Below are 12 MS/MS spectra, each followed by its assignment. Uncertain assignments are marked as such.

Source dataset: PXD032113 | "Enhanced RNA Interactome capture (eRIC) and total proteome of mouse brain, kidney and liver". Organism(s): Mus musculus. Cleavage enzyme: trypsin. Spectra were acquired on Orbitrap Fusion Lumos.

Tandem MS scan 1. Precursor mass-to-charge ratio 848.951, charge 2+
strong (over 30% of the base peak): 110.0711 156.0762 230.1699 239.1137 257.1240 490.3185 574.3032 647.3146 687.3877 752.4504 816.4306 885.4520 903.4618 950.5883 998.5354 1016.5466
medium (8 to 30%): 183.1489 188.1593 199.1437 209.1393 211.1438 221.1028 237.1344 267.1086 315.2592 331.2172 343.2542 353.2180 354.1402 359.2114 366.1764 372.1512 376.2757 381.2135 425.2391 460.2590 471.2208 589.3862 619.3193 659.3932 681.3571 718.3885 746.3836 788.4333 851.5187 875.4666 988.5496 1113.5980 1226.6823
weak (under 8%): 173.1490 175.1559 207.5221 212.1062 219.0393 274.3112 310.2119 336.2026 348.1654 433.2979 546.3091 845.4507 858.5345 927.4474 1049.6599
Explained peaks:
156.0762  y1 +H
257.1240  y2 +T
372.1512  y3 +D
471.2208  y4 +V
681.3571  y6 +PL
619.3193  y11^2
359.2114  b1 +[TMT6plex]-E
460.2590  b2 +T
574.3032  b3 +N
687.3877  b4 +L
816.4306  b5 +E
903.4618  b6 +S
1016.5466  b7 +L
1113.5980  b8 +P
1226.6823  b9 +L
239.1137  y2-H2O
354.1402  y3-H2O
885.4520  b6-H2O
998.5354  b7-H2O
331.2172  a1
546.3091  a3
659.3932  a4
788.4333  a5
875.4666  a6
988.5496  a7
183.1489  int LP-CO
211.1438  int LP
310.2119  int PLV
425.2391  int PLVD
110.0711  imm. H
230.1699  tag ion
Candidate: [TMT6plex]-ETNLESLPLVDTH - confident, 99%

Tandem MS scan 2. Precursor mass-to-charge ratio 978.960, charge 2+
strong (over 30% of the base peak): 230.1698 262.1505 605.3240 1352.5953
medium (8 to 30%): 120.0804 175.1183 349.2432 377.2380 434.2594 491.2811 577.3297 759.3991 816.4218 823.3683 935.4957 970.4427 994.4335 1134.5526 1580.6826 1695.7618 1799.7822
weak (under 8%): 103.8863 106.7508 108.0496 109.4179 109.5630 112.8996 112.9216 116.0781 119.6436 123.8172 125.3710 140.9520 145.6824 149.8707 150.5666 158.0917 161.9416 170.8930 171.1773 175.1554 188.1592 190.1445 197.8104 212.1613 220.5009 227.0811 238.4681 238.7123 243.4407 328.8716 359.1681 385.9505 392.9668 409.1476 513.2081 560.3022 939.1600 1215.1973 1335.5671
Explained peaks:
175.1183  y1 +R
262.1505  y2 +S
823.3683  y8
994.4335  y10 +GN
1352.5953  y14
1580.6826  y17 +GGN
377.2380  b1 +[TMT6plex]-F
434.2594  b2 +G
491.2811  b3 +G
605.3240  b4 +N
759.3991  b6 +PG
816.4218  b7 +G
1134.5526  b10 +FGN
1695.7618  b16
158.0917  y1-NH3
359.1681  y3-H2O
1335.5671  y14-NH3
349.2432  a1
577.3297  a4
970.4427  prec-NH3^2
120.0804  imm. F
230.1698  tag ion
Candidate: [TMT6plex]-FGGNPGGFGNQGGFGN[Deamidated]SR - confident, 99%

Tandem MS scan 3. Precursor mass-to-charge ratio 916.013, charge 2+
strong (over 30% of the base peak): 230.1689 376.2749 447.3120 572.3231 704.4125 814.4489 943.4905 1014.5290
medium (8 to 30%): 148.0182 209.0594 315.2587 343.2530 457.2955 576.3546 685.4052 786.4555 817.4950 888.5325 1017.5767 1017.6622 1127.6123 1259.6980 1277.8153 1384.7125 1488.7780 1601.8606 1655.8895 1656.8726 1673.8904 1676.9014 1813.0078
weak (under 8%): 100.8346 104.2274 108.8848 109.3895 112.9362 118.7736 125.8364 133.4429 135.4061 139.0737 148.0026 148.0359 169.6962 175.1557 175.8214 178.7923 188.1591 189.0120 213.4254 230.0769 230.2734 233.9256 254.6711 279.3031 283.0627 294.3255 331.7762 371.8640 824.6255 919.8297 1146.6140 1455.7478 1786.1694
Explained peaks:
376.2749  y1 +K[TMT6plex]
447.3120  y2 +A
576.3546  y3 +Q[Deamidated]
704.4125  y4 +Q
817.4950  y5 +L
888.5325  y6 +A
1017.5767  y7 +E
1146.6140  y8 +E
1259.6980  y9 +L
1488.7780  y11 +ND
343.2530  b1 +[TMT6plex]-L
457.2955  b2 +N
572.3231  b3 +D
685.4052  b4 +L
814.4489  b5 +E
943.4905  b6 +E
1014.5290  b7 +A
1127.6123  b8 +L
1384.7125  b10 +QQ[Deamidated]
1455.7478  b11 +A
315.2587  a1
786.4555  a5
230.0769  int ND
230.1689  tag ion
Candidate: [TMT6plex]-LNDLEEALQQ[Deamidated]AK[TMT6plex] - confident, 98%

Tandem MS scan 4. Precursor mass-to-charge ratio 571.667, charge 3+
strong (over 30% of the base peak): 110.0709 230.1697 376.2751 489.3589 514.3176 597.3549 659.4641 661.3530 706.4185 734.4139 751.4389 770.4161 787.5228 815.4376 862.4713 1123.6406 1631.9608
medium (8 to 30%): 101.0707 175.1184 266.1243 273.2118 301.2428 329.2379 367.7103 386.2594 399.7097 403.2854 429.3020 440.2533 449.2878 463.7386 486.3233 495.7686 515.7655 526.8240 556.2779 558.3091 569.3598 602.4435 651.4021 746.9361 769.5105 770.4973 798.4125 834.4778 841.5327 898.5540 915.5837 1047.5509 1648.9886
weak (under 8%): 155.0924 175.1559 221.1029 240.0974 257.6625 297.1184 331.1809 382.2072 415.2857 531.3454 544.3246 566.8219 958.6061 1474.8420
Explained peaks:
376.2751  y1 +K[TMT6plex]
489.3589  y2 +L
602.4435  y3 +I
659.4641  y4 +G
787.5228  y5 +Q
915.5837  y6 +Q
526.8240  y7^2 +H
329.2379  b1 +[TMT6plex]-V
386.2594  b2 +G
514.3176  b3 +Q
661.3530  b4 +M[Oxidation]
798.4125  b5 +H
399.7097  b5^2
463.7386  b6^2 +Q
556.2779  b8^2 +QG
770.4973  y5-NH3
898.5540  y6-NH3
597.3549  b4-CH4SO
734.4139  b5-CH4SO
862.4713  b6-CH4SO
1047.5509  b8-CH4SO
301.2428  a1
486.3233  a3
770.4161  a5
266.1243  int HQ
101.0707  imm. Q
110.0709  imm. H
230.1697  tag ion
Candidate: [TMT6plex]-VGQM[Oxidation]HQQGILK[TMT6plex] - confident, 99%

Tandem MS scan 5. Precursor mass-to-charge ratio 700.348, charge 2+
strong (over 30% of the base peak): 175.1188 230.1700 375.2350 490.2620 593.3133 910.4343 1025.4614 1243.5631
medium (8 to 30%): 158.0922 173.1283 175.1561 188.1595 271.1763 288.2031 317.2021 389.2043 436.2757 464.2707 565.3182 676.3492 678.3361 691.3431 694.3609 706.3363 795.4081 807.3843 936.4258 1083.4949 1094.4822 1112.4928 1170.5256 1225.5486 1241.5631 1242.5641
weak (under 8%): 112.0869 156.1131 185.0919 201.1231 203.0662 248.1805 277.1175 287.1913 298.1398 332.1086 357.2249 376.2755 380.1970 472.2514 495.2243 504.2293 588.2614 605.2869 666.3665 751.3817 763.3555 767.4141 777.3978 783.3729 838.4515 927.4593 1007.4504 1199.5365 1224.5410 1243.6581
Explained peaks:
175.1188  y1 +R
288.2031  y2 +L
375.2350  y3 +S
490.2620  y4 +D
605.2869  y5 +D
706.3363  y6 +T
807.3843  y7 +T
936.4258  y8 +E
1083.4949  y9 +F
317.2021  b1 +[TMT6plex]-S
464.2707  b2 +F
593.3133  b3 +E
694.3609  b4 +T
795.4081  b5 +T
910.4343  b6 +D
1025.4614  b7 +D
1112.4928  b8 +S
158.0922  y1-NH3
271.1763  y2-NH3
357.2249  y3-H2O
472.2514  y4-H2O
588.2614  y5-NH3
676.3492  b4-H2O
777.3978  b5-H2O
1007.4504  b7-H2O
1094.4822  b8-H2O
436.2757  a2
565.3182  a3
666.3665  a4
767.4141  a5
691.3431  prec-H2O^2
173.1283  int SL-CO
201.1231  int SL
203.0662  int DS
277.1175  int FE
332.1086  int TDD
112.0869  imm. R-NH3
230.1700  tag ion
Candidate: [TMT6plex]-SFETTDDSLR - confident, 99%

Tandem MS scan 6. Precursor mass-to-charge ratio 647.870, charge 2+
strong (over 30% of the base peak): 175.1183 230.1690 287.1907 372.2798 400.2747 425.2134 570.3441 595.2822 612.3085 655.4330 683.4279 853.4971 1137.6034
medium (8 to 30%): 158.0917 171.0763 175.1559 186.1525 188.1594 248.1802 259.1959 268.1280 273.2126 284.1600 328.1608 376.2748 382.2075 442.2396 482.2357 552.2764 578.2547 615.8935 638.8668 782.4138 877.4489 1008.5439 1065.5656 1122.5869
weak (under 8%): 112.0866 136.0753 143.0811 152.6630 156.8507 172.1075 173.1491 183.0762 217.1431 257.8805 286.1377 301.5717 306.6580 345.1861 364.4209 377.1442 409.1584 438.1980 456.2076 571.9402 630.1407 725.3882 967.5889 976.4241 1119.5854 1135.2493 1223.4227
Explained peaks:
175.1183  y1 +R
345.1861  y3 +P[Oxidation]G
442.2396  y4 +P
612.3085  y6 +P[Oxidation]G
306.6580  y6^2
725.3882  y7 +L
782.4138  y8 +G
1008.5439  y10 +LP[Oxidation]
287.1907  b1 +[TMT6plex]-G
400.2747  b2 +L
570.3441  b4 +P[Oxidation]G
683.4279  b5 +L
853.4971  b7 +P[Oxidation]G
158.0917  y1-NH3
328.1608  y3-NH3
425.2134  y4-NH3
482.2357  y5-NH3
595.2822  y6-NH3
259.1959  a1
372.2798  a2
655.4330  a5
638.8668  prec-H2O^2
143.0811  int P[Oxidation]G-CO
171.0763  int P[Oxidation]G
268.1280  int P[Oxidation]GP
284.1600  int LP[Oxidation]G
438.1980  int P[Oxidation]GPP[Oxidation]G
112.0866  imm. R-NH3
230.1690  tag ion
Candidate: [TMT6plex]-GLP[Oxidation]GLP[Oxidation]GPP[Oxidation]GR - likely, 75%; or another sequence or form - unlikely, 25%

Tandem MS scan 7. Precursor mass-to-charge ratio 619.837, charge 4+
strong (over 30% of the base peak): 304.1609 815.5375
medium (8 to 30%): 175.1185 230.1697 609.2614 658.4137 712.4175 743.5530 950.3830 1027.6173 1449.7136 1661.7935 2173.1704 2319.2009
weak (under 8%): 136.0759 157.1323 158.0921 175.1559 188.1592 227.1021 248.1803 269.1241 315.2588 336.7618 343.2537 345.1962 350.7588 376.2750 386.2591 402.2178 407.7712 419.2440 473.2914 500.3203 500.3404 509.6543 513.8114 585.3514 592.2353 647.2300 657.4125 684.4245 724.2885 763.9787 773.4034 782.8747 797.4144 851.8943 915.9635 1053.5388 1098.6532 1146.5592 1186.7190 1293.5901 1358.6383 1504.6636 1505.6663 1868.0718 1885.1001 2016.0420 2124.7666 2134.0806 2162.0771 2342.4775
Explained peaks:
175.1185  y1 +R
304.1609  y2 +E
609.2614  y4 +W[Trp->Kynurenin]D
724.2885  y5 +D
950.3830  y7 +PE
1449.7136  y10 +AAK[TMT6plex]
782.8747  y11^2 +D
1661.7935  y12 +P
2134.0806  y14 +K[TMT6plex]D
343.2537  b1 +[TMT6plex]-I
350.7588  b2^2 +K[TMT6plex]
815.5375  b3 +D
1027.6173  b5 +PD
1098.6532  b6 +A
585.3514  b7^2 +A
763.9787  b8^2 +K[TMT6plex]
509.6543  b8^3
1868.0718  b11 +PED
2173.1704  b13 +W[Trp->Kynurenin]D
158.0921  y1-NH3
592.2353  y4-NH3
315.2588  a1
227.1021  int PE
473.2914  int K[TMT6plex]D
500.3404  int AAK[TMT6plex]
647.2300  int PEDW[Trp->Kynurenin]D
712.4175  int PDAAK[TMT6plex]
230.1697  tag ion
Candidate: [TMT6plex]-IK[TMT6plex]DPDAAK[TMT6plex]PEDW[Trp->Kynurenin]DER - probable, 90%

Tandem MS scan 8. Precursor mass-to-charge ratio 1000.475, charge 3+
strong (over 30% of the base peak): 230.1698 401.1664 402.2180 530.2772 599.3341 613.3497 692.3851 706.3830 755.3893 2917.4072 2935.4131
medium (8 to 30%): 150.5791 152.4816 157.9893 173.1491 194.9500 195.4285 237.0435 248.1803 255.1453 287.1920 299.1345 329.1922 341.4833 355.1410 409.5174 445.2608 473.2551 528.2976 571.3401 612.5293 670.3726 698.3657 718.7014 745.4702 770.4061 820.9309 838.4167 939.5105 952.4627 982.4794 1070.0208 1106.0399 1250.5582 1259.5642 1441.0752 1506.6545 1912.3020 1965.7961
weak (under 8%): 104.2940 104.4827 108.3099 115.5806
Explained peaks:
287.1920  b1 +[TMT6plex]-G
402.2180  b2 +D
473.2551  b3 +A
530.2772  b4 +G
698.3657  b6 +PA
755.3893  b7 +G
613.3497  b9^2 +P[Oxidation]K[TMT6plex]
706.3830  b11^2 +GE
1070.0208  b19^2
445.2608  a3
670.3726  a6
299.1345  int P[Oxidation]GQ
230.1698  tag ion
Candidate: [TMT6plex]-GDAGPAGP[Oxidation]K[TMT6plex]GEP[Oxidation]GSP[Oxidation]GENGAP[Oxidation]GQM[Oxidation]GP[Oxidation]R - possible, 40%; or another sequence or form - possible, 60%

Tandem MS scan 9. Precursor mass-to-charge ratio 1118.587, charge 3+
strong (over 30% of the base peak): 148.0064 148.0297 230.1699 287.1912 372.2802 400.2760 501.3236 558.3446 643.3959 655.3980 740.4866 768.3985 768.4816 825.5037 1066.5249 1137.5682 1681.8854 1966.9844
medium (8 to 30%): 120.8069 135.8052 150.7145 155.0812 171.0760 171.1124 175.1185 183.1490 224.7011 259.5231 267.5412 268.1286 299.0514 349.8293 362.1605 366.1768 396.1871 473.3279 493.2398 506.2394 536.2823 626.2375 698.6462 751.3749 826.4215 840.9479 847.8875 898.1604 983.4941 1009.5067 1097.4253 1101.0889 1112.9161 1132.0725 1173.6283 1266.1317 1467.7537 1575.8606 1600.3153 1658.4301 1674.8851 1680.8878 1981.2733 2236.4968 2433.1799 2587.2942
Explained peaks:
175.1185  y1 +R
768.3985  y8
1009.5067  y11 +PSG
1066.5249  y12 +G
1137.5682  y13 +A
1680.8878  y16 +K[TMT6plex]GE
840.9479  y16^2
983.4941  y19^2 +P[Oxidation]GD
287.1912  b1 +[TMT6plex]-G
400.2760  b2 +L
501.3236  b3 +T
558.3446  b4 +G
655.3980  b5 +P
768.4816  b6 +I
825.5037  b7 +G
751.3749  y8-NH3
372.2802  a2
473.3279  a3
740.4866  a6
1112.9161  prec-NH3^3
155.0812  int GP
171.0760  int P[Oxidation]G
171.1124  int IG
268.1286  int GPP[Oxidation]
396.1871  int P[Oxidation]GPAG
493.2398  int PP[Oxidation]GPAG
230.1699  tag ion
Candidate: [TMT6plex]-GLTGPIGPP[Oxidation]GPAGAP[Oxidation]GDK[TMT6plex]GEAGPSGPP[Oxidation]GPTGAR - unlikely, 30%; or another sequence or form - likely, 70%

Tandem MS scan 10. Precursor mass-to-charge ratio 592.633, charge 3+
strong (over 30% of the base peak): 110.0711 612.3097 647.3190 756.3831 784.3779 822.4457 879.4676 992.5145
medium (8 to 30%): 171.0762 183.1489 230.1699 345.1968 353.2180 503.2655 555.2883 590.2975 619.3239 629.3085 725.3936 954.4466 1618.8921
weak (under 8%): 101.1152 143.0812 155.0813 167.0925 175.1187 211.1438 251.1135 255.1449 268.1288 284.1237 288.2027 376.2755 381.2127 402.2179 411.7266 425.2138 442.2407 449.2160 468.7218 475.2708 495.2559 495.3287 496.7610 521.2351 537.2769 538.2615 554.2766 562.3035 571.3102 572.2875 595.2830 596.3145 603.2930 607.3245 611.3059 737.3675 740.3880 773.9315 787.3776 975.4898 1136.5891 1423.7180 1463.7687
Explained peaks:
175.1187  y1 +R
442.2407  y4 +P[Oxidation]GP
555.2883  y5 +P[Oxidation]
612.3097  y6 +G
725.3936  y7 +I
822.4457  y8 +P
411.7266  y8^2
879.4676  y9 +G
992.5145  y10 +P[Oxidation]
496.7610  y10^2
345.1968  b1 +[TMT6plex]-D
402.2179  b2 +G
503.2655  b3 +T
590.2975  b4 +S
647.3190  b5 +G
784.3779  b6 +H
449.2160  b7^2 +P[Oxidation]
954.4466  b8 +G
611.3059  b11^2 +PIG
255.1449  y2-NH3
425.2138  y4-NH3
538.2615  y5-NH3
595.2830  y6-NH3
975.4898  y10-NH3
572.2875  b4-H2O
629.3085  b5-H2O
468.7218  b8-H2O^2
475.2708  a3
562.3035  a4
619.3239  a5
756.3831  a6
143.0812  int P[Oxidation]G-CO
155.0813  int GP
171.0762  int P[Oxidation]G
183.1489  int PI-CO
211.1438  int PI
251.1135  int HP[Oxidation]
268.1288  int P[Oxidation]GP
284.1237  int GP[Oxidation]P[Oxidation]
381.2127  int P[Oxidation]GPI
110.0711  imm. H
230.1699  tag ion
Candidate: [TMT6plex]-DGTSGHP[Oxidation]GPIGP[Oxidation]P[Oxidation]GPR - likely, 75%; or another sequence or form - unlikely, 25%

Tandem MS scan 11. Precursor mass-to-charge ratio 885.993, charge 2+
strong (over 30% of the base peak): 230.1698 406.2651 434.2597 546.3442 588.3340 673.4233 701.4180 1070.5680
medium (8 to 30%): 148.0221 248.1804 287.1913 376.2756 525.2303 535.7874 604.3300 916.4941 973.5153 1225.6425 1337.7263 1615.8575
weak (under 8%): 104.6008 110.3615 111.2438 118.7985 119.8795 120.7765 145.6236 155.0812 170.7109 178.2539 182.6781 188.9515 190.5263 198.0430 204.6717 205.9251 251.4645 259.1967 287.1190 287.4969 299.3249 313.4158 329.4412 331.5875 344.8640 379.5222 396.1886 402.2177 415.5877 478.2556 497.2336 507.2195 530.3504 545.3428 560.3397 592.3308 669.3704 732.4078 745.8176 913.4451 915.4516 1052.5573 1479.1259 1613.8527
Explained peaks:
376.2756  y1 +K[TMT6plex]
546.3442  y3 +P[Oxidation]G
732.4078  y5 +GE
916.4941  y7 +PS
973.5153  y8 +G
1070.5680  y9 +P
535.7874  y9^2
592.3308  y10^2 +L
1337.7263  y12 +PG
669.3704  y12^2
287.1913  b1 +[TMT6plex]-G
434.2597  b2 +F
588.3340  b4 +PG
701.4180  b5 +L
1225.6425  b11
478.2556  y8-H2O^2
1052.5573  y9-H2O
259.1967  a1
406.2651  a2
560.3397  a4
673.4233  a5
155.0812  int PG
396.1886  int PGPSG
525.2303  int PGPSGE
230.1698  tag ion
Candidate: [TMT6plex]-GFPGLPGPSGEP[Oxidation]GK[TMT6plex] - likely, 75%; or another sequence or form - unlikely, 25%

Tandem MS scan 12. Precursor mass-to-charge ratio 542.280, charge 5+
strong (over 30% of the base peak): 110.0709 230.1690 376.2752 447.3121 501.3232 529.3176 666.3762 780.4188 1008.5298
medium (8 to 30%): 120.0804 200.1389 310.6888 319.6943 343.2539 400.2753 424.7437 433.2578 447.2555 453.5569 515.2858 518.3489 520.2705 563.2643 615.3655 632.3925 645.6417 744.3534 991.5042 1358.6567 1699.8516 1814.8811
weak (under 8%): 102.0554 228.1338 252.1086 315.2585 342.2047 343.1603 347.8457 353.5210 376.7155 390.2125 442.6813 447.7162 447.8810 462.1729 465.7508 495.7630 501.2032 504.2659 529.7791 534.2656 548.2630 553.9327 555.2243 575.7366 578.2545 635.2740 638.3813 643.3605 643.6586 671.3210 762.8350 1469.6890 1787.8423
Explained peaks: nothing assigned
Candidate: no reliable match